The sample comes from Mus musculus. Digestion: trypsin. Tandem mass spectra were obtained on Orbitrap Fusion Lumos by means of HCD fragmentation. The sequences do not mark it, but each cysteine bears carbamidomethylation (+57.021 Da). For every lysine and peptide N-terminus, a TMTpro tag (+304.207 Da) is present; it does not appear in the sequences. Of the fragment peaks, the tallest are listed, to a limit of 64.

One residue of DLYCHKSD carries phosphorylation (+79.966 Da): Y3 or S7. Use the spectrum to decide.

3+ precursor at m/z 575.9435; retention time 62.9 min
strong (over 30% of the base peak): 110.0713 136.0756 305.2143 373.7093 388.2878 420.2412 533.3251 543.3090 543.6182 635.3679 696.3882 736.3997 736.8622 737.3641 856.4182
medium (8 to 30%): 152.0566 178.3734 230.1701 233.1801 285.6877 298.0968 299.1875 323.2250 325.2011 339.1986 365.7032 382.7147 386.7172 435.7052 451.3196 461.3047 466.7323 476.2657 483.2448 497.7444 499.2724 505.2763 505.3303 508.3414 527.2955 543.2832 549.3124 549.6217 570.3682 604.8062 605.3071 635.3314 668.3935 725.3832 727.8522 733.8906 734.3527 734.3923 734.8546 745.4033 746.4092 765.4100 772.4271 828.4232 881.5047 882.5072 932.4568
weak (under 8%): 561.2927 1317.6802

DLYCHKS[Phospho]D, with S7 as the site. Compatible with y4++ at 435.7052, b3 at 696.3882 and b4 at 856.4182: S7. Not compatible: Y3.

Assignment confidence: high
Matched peaks: 533.3251: b2, 110.0713: imm H, 696.3882: b3, 420.2412: b1, 635.3679: y3-H3PO4, 305.2143: tag ion, 856.4182: b4, 136.0756: imm Y, 737.3641: internal-HKS[Phospho], 386.7172: y4-H3PO4++, 828.4232: a4, 772.4271: y4-H3PO4, 668.3935: a3, 435.7052: y4++, 543.2832: prec-H3PO4+++, 605.3071: y7-H3PO4++ isotope, 505.3303: a2, 604.8062: y7-H3PO4++, 932.4568: y5-H3PO4, 466.7323: y5-H3PO4++